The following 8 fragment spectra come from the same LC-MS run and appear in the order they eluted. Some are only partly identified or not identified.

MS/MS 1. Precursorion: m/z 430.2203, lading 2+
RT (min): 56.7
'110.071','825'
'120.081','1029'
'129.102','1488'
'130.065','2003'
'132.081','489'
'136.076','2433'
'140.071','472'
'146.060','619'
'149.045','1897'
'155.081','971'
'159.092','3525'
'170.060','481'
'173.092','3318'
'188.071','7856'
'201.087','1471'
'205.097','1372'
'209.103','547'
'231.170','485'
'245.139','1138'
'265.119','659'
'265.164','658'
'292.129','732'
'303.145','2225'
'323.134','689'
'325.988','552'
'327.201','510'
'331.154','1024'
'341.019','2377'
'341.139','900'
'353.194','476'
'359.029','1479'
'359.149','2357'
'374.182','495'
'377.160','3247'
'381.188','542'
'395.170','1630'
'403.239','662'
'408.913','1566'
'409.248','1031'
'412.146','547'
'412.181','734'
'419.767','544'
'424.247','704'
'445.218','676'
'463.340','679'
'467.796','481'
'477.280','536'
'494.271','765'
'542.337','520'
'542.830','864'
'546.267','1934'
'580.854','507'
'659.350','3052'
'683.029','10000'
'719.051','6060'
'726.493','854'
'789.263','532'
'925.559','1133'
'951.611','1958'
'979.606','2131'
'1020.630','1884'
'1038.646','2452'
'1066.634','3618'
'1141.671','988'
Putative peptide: AELTAAHF
Estimated confidence: good
Precursor mass error: +2.9 ppm | Observed mass: 858.426 Da
Assigned peaks:
'110.071','825' [Imm-H]
'120.081','1029' [Imm-F]
'129.102','1488' [?]
'130.065','2003' [?]
'132.081','489' [?]
'136.076','2433' [?]
'140.071','472' [?]
'146.060','619' [?]
'149.045','1897' [?]
'155.081','971' [?]
'159.092','3525' [?]
'170.060','481' [?]
'173.092','3318' [a2]
'188.071','7856' [?]
'201.087','1471' [b2]
'205.097','1372' [?]
'209.103','547' [?]
'231.170','485' [?]
'245.139','1138' [?]
'265.119','659' [?]
'265.164','658' [?]
'292.129','732' [?]
'303.145','2225' [y2]
'323.134','689' [?]
'325.988','552' [?]
'327.201','510' [?]
'331.154','1024' [?]
'341.019','2377' [?]
'341.139','900' [?]
'353.194','476' [?]
'359.029','1479' [?]
'359.149','2357' [?]
'374.182','495' [y3]
'377.160','3247' [?]
'381.188','542' [?]
'395.170','1630' [?]
'403.239','662' [?]
'408.913','1566' [?]
'409.248','1031' [?]
'412.146','547' [?]
'412.181','734' [?]
'419.767','544' [?]
'424.247','704' [?]
'445.218','676' [y4]
'463.340','679' [?]
'467.796','481' [?]
'477.280','536' [?]
'494.271','765' [?]
'542.337','520' [?]
'542.830','864' [?]
'546.267','1934' [y5]
'580.854','507' [?]
'659.350','3052' [y6]
'683.029','10000' [?]
'719.051','6060' [?]
'726.493','854' [?]
'789.263','532' [?]
'925.559','1133' [?]
'951.611','1958' [?]
'979.606','2131' [?]
'1020.630','1884' [?]
'1038.646','2452' [?]
'1066.634','3618' [?]
'1141.671','988' [?]

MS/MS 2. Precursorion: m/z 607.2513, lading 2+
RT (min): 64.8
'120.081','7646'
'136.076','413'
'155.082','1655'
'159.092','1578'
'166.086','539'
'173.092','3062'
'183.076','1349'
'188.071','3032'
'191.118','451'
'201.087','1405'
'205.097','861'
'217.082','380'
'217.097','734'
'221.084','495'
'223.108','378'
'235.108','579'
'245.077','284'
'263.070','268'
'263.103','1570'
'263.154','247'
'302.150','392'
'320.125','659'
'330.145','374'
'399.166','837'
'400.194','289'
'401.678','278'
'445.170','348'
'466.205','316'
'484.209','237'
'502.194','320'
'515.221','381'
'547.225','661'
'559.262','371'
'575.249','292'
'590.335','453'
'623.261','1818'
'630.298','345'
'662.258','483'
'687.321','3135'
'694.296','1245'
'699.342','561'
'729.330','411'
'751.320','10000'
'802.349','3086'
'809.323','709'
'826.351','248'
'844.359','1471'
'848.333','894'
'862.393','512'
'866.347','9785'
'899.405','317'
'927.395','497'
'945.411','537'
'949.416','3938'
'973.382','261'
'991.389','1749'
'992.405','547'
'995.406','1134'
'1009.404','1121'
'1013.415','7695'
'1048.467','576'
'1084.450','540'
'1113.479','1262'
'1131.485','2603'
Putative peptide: EAFDGARDM(+15.99)W
Estimated confidence: firm
Precursor mass error: +0.9 ppm | Observed mass: 1212.488 Da
Assigned peaks:
'120.081','7646' [Imm-F]
'136.076','413' [?]
'155.082','1655' [?]
'159.092','1578' [Imm-W]
'166.086','539' [?]
'173.092','3062' [a2]
'183.076','1349' [b2-H2O]
'188.071','3032' [?]
'191.118','451' [?]
'201.087','1405' [b2]
'205.097','861' [y1]
'217.082','380' [?]
'217.097','734' [?]
'221.084','495' [?]
'223.108','378' [?]
'235.108','579' [int. FD-CO]
'245.077','284' [?]
'263.070','268' [int. DM(+15.99)]
'263.103','1570' [int. FD]
'263.154','247' [?]
'302.150','392' [?]
'320.125','659' [int. FDG]
'330.145','374' [b3-H2O]
'399.166','837' [?]
'400.194','289' [int. DGAR]
'401.678','278' [?]
'445.170','348' [b4-H2O]
'466.205','316' [?]
'484.209','237' [?]
'502.194','320' [b5-H2O]
'515.221','381' [?]
'547.225','661' [?]
'559.262','371' [y4-CH4SO]
'575.249','292' [precursor-CH4SO 2+]
'590.335','453' [?]
'623.261','1818' [y4]
'630.298','345' [y5-CH4SO]
'662.258','483' [?]
'687.321','3135' [y6-CH4SO]
'694.296','1245' [y5]
'699.342','561' [?]
'729.330','411' [b7-H2O]
'751.320','10000' [y6]
'802.349','3086' [y7-CH4SO]
'809.323','709' [?]
'826.351','248' [?]
'844.359','1471' [b8-H2O]
'848.333','894' [y7-H2O]
'862.393','512' [?]
'866.347','9785' [y7]
'899.405','317' [?]
'927.395','497' [?]
'945.411','537' [b9-CH4SO]
'949.416','3938' [y8-CH4SO]
'973.382','261' [?]
'991.389','1749' [b9-H2O]
'992.405','547' [?]
'995.406','1134' [y8-H2O]
'1009.404','1121' [b9]
'1013.415','7695' [y8]
'1048.467','576' [?]
'1084.450','540' [y9]
'1113.479','1262' [?]
'1131.485','2603' [?]

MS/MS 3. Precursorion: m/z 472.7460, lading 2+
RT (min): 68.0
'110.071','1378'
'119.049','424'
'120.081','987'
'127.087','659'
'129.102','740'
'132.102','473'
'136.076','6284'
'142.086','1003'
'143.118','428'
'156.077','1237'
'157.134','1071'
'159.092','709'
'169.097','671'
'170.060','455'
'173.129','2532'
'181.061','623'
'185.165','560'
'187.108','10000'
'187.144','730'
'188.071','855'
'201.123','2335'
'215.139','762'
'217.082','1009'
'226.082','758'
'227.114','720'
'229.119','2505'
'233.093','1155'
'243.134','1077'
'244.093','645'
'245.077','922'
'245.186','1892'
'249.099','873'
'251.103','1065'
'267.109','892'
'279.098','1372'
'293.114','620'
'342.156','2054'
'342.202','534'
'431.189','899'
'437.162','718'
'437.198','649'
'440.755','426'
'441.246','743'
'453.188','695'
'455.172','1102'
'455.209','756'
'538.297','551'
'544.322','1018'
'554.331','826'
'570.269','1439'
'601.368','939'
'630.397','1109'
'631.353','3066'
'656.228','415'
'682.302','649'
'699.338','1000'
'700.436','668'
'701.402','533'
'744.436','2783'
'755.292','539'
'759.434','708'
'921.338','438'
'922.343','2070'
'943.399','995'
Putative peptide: NEFITLAH
Estimated confidence: good
Precursor mass error: +1.2 ppm | Observed mass: 943.477 Da
Assigned peaks:
'110.071','1378' [Imm-H]
'119.049','424' [?]
'120.081','987' [Imm-F]
'127.087','659' [?]
'129.102','740' [?]
'132.102','473' [?]
'136.076','6284' [?]
'142.086','1003' [?]
'143.118','428' [?]
'156.077','1237' [y1]
'157.134','1071' [?]
'159.092','709' [?]
'169.097','671' [?]
'170.060','455' [?]
'173.129','2532' [?]
'181.061','623' [?]
'185.165','560' [?]
'187.108','10000' [?]
'187.144','730' [?]
'188.071','855' [?]
'201.123','2335' [?]
'215.139','762' [?]
'217.082','1009' [?]
'226.082','758' [b2-H2O]
'227.114','720' [y2]
'229.119','2505' [?]
'233.093','1155' [?]
'243.134','1077' [?]
'244.093','645' [b2]
'245.077','922' [?]
'245.186','1892' [?]
'249.099','873' [?]
'251.103','1065' [?]
'267.109','892' [?]
'279.098','1372' [?]
'293.114','620' [?]
'342.156','2054' [?]
'342.202','534' [?]
'431.189','899' [?]
'437.162','718' [?]
'437.198','649' [?]
'440.755','426' [?]
'441.246','743' [y4]
'453.188','695' [?]
'455.172','1102' [?]
'455.209','756' [?]
'538.297','551' [?]
'544.322','1018' [?]
'554.331','826' [y5]
'570.269','1439' [?]
'601.368','939' [?]
'630.397','1109' [?]
'631.353','3066' [?]
'656.228','415' [?]
'682.302','649' [?]
'699.338','1000' [?]
'700.436','668' [?]
'701.402','533' [y6]
'744.436','2783' [?]
'755.292','539' [?]
'759.434','708' [?]
'921.338','438' [?]
'922.343','2070' [?]
'943.399','995' [?]

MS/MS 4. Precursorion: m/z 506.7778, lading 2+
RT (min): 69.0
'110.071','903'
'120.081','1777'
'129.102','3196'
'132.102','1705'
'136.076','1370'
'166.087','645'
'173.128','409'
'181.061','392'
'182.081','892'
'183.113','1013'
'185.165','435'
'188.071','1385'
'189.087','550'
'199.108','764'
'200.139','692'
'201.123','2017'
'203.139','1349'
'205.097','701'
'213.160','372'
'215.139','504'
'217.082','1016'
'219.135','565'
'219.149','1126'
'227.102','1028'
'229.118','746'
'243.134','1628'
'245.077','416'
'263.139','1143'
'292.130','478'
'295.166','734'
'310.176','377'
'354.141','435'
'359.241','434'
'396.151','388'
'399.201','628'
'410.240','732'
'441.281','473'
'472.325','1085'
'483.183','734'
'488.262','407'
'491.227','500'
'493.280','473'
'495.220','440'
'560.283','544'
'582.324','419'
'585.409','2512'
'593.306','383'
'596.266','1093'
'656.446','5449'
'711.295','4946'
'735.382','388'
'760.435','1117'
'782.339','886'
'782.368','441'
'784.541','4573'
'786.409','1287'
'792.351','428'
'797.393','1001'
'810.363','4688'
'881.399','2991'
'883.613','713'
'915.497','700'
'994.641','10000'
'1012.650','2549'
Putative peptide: PELLQHIY
Estimated confidence: tentative
Other contenders: PELLVAHAY, speculative
Another sequence also explains some of the peaks.
Observed mass: 1011.541 Da
Assigned peaks (first sequence):
'110.071','903' [Imm-H]
'120.081','1777' [?]
'129.102','3196' [?]
'132.102','1705' [?]
'136.076','1370' [Imm-Y]
'166.087','645' [?]
'173.128','409' [?]
'181.061','392' [?]
'182.081','892' [y1]
'183.113','1013' [?]
'185.165','435' [?]
'188.071','1385' [?]
'189.087','550' [?]
'199.108','764' [a2]
'200.139','692' [?]
'201.123','2017' [?]
'203.139','1349' [?]
'205.097','701' [?]
'213.160','372' [?]
'215.139','504' [?]
'217.082','1016' [?]
'219.135','565' [?]
'219.149','1126' [?]
'227.102','1028' [b2]
'229.118','746' [?]
'243.134','1628' [?]
'245.077','416' [?]
'263.139','1143' [?]
'292.130','478' [?]
'295.166','734' [y2]
'310.176','377' [?]
'354.141','435' [?]
'359.241','434' [?]
'396.151','388' [?]
'399.201','628' [?]
'410.240','732' [?]
'441.281','473' [?]
'472.325','1085' [?]
'483.183','734' [?]
'488.262','407' [?]
'491.227','500' [?]
'493.280','473' [?]
'495.220','440' [?]
'560.283','544' [y4]
'582.324','419' [?]
'585.409','2512' [?]
'593.306','383' [?]
'596.266','1093' [?]
'656.446','5449' [?]
'711.295','4946' [?]
'735.382','388' [?]
'760.435','1117' [?]
'782.339','886' [?]
'782.368','441' [?]
'784.541','4573' [?]
'786.409','1287' [?]
'792.351','428' [?]
'797.393','1001' [?]
'810.363','4688' [?]
'881.399','2991' [?]
'883.613','713' [?]
'915.497','700' [y7]
'994.641','10000' [?]
'1012.650','2549' [?]
Likely also present: SEHELDVAL [z=2] - 132.102 y1 | 203.139 y2 | 217.082 b2 | 354.141 b3 | 483.183 b4 | 596.266 b5 | 711.295 b6 | 810.363 b7 | 881.399 b8

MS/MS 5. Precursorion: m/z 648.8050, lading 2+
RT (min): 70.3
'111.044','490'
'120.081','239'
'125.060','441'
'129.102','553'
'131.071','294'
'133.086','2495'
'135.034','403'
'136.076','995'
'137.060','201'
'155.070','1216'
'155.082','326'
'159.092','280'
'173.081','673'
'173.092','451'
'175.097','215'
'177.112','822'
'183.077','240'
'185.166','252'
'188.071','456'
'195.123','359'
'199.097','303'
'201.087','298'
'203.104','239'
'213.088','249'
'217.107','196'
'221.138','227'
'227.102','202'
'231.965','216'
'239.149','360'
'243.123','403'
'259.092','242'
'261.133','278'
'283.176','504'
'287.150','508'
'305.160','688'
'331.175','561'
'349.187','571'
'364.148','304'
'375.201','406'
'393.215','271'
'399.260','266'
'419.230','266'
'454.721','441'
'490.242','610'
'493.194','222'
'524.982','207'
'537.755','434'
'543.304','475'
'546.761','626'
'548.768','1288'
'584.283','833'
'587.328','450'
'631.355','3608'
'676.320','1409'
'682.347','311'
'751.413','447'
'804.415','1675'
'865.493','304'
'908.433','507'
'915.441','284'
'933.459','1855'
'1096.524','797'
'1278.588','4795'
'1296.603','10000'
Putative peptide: EAYEKWREW
Estimated confidence: firm
Precursor mass error: +1.5 ppm | Observed mass: 1295.595 Da
Assigned peaks:
'111.044','490' [?]
'120.081','239' [?]
'125.060','441' [?]
'129.102','553' [?]
'131.071','294' [?]
'133.086','2495' [?]
'135.034','403' [?]
'136.076','995' [Imm-Y]
'137.060','201' [?]
'155.070','1216' [?]
'155.082','326' [?]
'159.092','280' [Imm-W]
'173.081','673' [?]
'173.092','451' [a2]
'175.097','215' [?]
'177.112','822' [?]
'183.077','240' [b2-H2O]
'185.166','252' [?]
'188.071','456' [?]
'195.123','359' [?]
'199.097','303' [?]
'201.087','298' [b2]
'203.104','239' [?]
'213.088','249' [?]
'217.107','196' [?]
'221.138','227' [?]
'227.102','202' [?]
'231.965','216' [?]
'239.149','360' [?]
'243.123','403' [?]
'259.092','242' [?]
'261.133','278' [?]
'283.176','504' [?]
'287.150','508' [?]
'305.160','688' [?]
'331.175','561' [?]
'349.187','571' [?]
'364.148','304' [b3]
'375.201','406' [?]
'393.215','271' [?]
'399.260','266' [?]
'419.230','266' [?]
'454.721','441' [?]
'490.242','610' [y3]
'493.194','222' [b4]
'524.982','207' [?]
'537.755','434' [b8-H2O 2+]
'543.304','475' [?]
'546.761','626' [b8 2+]
'548.768','1288' [y7 2+]
'584.283','833' [y8 2+]
'587.328','450' [?]
'631.355','3608' [?]
'676.320','1409' [y4]
'682.347','311' [?]
'751.413','447' [?]
'804.415','1675' [y5]
'865.493','304' [?]
'908.433','507' [?]
'915.441','284' [y6-H2O]
'933.459','1855' [y6]
'1096.524','797' [y7]
'1278.588','4795' [?]
'1296.603','10000' [precursor]

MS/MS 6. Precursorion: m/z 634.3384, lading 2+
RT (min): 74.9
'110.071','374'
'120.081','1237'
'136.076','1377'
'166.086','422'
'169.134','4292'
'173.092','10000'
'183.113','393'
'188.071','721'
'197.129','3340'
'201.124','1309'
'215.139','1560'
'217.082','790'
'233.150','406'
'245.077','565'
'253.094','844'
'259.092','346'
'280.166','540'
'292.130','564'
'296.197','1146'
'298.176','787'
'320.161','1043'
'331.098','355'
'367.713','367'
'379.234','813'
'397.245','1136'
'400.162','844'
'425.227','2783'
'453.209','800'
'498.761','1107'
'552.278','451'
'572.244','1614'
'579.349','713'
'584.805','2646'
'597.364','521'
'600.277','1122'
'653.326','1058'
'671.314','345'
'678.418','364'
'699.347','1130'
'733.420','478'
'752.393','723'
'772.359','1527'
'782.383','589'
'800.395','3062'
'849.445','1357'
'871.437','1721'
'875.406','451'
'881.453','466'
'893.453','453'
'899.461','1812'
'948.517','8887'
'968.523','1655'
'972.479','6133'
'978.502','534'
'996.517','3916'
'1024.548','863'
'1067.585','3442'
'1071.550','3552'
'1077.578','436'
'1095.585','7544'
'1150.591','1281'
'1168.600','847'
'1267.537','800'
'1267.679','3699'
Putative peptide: VPVTVTVHDFPG
Estimated confidence: firm
Precursor mass error: +1.1 ppm | Observed mass: 1266.662 Da
Assigned peaks:
'110.071','374' [Imm-H]
'120.081','1237' [Imm-F]
'136.076','1377' [?]
'166.086','422' [?]
'169.134','4292' [a2]
'173.092','10000' [y2]
'183.113','393' [int. VT-H2O]
'188.071','721' [?]
'197.129','3340' [b2]
'201.124','1309' [int. VT]
'215.139','1560' [?]
'217.082','790' [?]
'233.150','406' [?]
'245.077','565' [?]
'253.094','844' [int. HD]
'259.092','346' [?]
'280.166','540' [int. PVT-H2O]
'292.130','564' [?]
'296.197','1146' [b3]
'298.176','787' [int. PVT]
'320.161','1043' [y3]
'331.098','355' [?]
'367.713','367' [?]
'379.234','813' [b4-H2O]
'397.245','1136' [b4]
'400.162','844' [int. HDF]
'425.227','2783' [?]
'453.209','800' [int. TVHD]
'498.761','1107' [?]
'552.278','451' [?]
'572.244','1614' [y5]
'579.349','713' [b6-H2O]
'584.805','2646' [y11 2+]
'597.364','521' [b6]
'600.277','1122' [?]
'653.326','1058' [?]
'671.314','345' [y6]
'678.418','364' [b7-H2O]
'699.347','1130' [?]
'733.420','478' [?]
'752.393','723' [?]
'772.359','1527' [y7]
'782.383','589' [?]
'800.395','3062' [?]
'849.445','1357' [?]
'871.437','1721' [y8]
'875.406','451' [?]
'881.453','466' [?]
'893.453','453' [?]
'899.461','1812' [?]
'948.517','8887' [b9]
'968.523','1655' [?]
'972.479','6133' [y9]
'978.502','534' [?]
'996.517','3916' [?]
'1024.548','863' [?]
'1067.585','3442' [a10]
'1071.550','3552' [y10]
'1077.578','436' [b10-H2O]
'1095.585','7544' [b10]
'1150.591','1281' [y11-H2O]
'1168.600','847' [y11]
'1267.537','800' [?]
'1267.679','3699' [?]

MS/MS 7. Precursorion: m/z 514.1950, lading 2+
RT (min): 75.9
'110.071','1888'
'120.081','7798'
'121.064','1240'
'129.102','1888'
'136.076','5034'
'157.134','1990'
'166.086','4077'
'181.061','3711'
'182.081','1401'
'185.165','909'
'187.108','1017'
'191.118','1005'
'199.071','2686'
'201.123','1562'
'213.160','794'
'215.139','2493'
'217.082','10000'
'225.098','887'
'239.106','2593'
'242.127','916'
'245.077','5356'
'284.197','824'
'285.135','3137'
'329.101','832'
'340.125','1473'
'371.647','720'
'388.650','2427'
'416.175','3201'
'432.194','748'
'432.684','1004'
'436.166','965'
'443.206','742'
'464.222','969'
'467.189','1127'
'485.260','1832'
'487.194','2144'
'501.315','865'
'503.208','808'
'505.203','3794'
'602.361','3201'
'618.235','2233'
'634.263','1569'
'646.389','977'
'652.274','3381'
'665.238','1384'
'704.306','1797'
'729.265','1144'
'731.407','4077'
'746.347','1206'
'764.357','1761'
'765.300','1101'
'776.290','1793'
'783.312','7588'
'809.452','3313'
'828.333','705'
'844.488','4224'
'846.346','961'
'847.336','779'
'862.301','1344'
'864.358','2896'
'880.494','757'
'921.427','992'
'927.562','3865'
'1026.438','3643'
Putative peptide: DEMFHSDF
Estimated confidence: firm
Precursor mass error: +0.1 ppm | Observed mass: 1026.375 Da
Assigned peaks:
'110.071','1888' [Imm-H]
'120.081','7798' [Imm-F]
'121.064','1240' [?]
'129.102','1888' [?]
'136.076','5034' [?]
'157.134','1990' [?]
'166.086','4077' [y1]
'181.061','3711' [?]
'182.081','1401' [?]
'185.165','909' [?]
'187.108','1017' [?]
'191.118','1005' [?]
'199.071','2686' [?]
'201.123','1562' [?]
'213.160','794' [?]
'215.139','2493' [?]
'217.082','10000' [a2]
'225.098','887' [?]
'239.106','2593' [?]
'242.127','916' [?]
'245.077','5356' [b2]
'284.197','824' [?]
'285.135','3137' [?]
'329.101','832' [?]
'340.125','1473' [int. HSD]
'371.647','720' [?]
'388.650','2427' [?]
'416.175','3201' [int. MFH]
'432.194','748' [?]
'432.684','1004' [?]
'436.166','965' [?]
'443.206','742' [?]
'464.222','969' [?]
'467.189','1127' [?]
'485.260','1832' [?]
'487.194','2144' [y4-H2O]
'501.315','865' [?]
'503.208','808' [int. MFHS]
'505.203','3794' [y4]
'602.361','3201' [?]
'618.235','2233' [?]
'634.263','1569' [y5-H2O]
'646.389','977' [?]
'652.274','3381' [y5]
'665.238','1384' [?]
'704.306','1797' [?]
'729.265','1144' [b6-H2O]
'731.407','4077' [?]
'746.347','1206' [?]
'764.357','1761' [?]
'765.300','1101' [y6-H2O]
'776.290','1793' [?]
'783.312','7588' [y6]
'809.452','3313' [?]
'828.333','705' [?]
'844.488','4224' [?]
'846.346','961' [?]
'847.336','779' [?]
'862.301','1344' [b7]
'864.358','2896' [?]
'880.494','757' [?]
'921.427','992' [?]
'927.562','3865' [?]
'1026.438','3643' [?]

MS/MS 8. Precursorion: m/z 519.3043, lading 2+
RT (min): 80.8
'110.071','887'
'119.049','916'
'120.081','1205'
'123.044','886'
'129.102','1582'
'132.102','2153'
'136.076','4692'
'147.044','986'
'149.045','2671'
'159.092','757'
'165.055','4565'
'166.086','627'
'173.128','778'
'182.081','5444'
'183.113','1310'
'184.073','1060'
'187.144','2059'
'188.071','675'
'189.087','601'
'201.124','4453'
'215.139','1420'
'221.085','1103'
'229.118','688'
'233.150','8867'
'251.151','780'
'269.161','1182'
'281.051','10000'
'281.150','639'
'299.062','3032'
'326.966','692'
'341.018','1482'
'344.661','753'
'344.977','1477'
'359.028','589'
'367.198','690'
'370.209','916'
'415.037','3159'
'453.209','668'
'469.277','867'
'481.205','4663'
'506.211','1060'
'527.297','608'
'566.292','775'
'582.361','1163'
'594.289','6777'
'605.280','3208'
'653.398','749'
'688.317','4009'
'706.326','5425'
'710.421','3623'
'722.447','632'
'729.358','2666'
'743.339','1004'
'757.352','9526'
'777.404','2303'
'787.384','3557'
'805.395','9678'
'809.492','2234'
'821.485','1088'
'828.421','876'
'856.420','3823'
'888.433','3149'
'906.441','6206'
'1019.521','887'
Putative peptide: EVVGALVTHI
Estimated confidence: good
Precursor mass error: +2.3 ppm | Observed mass: 1036.594 Da
Assigned peaks:
'110.071','887' [Imm-H]
'119.049','916' [?]
'120.081','1205' [?]
'123.044','886' [?]
'129.102','1582' [?]
'132.102','2153' [y1]
'136.076','4692' [?]
'147.044','986' [?]
'149.045','2671' [?]
'159.092','757' [?]
'165.055','4565' [?]
'166.086','627' [?]
'173.128','778' [?]
'182.081','5444' [?]
'183.113','1310' [?]
'184.073','1060' [?]
'187.144','2059' [?]
'188.071','675' [?]
'189.087','601' [?]
'201.124','4453' [a2]
'215.139','1420' [?]
'221.085','1103' [?]
'229.118','688' [b2]
'233.150','8867' [?]
'251.151','780' [y2-H2O]
'269.161','1182' [y2]
'281.051','10000' [?]
'281.150','639' [?]
'299.062','3032' [?]
'326.966','692' [?]
'341.018','1482' [?]
'344.661','753' [?]
'344.977','1477' [?]
'359.028','589' [?]
'367.198','690' [b4-H2O]
'370.209','916' [y3]
'415.037','3159' [?]
'453.209','668' [?]
'469.277','867' [y4]
'481.205','4663' [?]
'506.211','1060' [?]
'527.297','608' [?]
'566.292','775' [?]
'582.361','1163' [y5]
'594.289','6777' [?]
'605.280','3208' [?]
'653.398','749' [y6]
'688.317','4009' [?]
'706.326','5425' [?]
'710.421','3623' [y7]
'722.447','632' [?]
'729.358','2666' [?]
'743.339','1004' [?]
'757.352','9526' [?]
'777.404','2303' [?]
'787.384','3557' [?]
'805.395','9678' [?]
'809.492','2234' [y8]
'821.485','1088' [?]
'828.421','876' [?]
'856.420','3823' [?]
'888.433','3149' [?]
'906.441','6206' [?]
'1019.521','887' [?]
Likely also present: KMMDVTVTI [z=2] - 233.150 y2 | 506.211 b4 | 605.280 b5 | 706.326 b6 | 805.395 b7 | 906.441 b8

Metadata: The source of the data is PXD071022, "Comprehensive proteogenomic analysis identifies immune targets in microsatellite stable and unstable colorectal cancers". In terms of species, the sample is from Homo sapiens. Recorded for this sample: material: primary tumor tissue (large intestine); clinical group: colorectal adenocarcinoma; extract: HLA class I peptides (W6/32 immunoprecipitation). Measurement was carried out with no protease digestion. These spectra were measured on Orbitrap Ascend.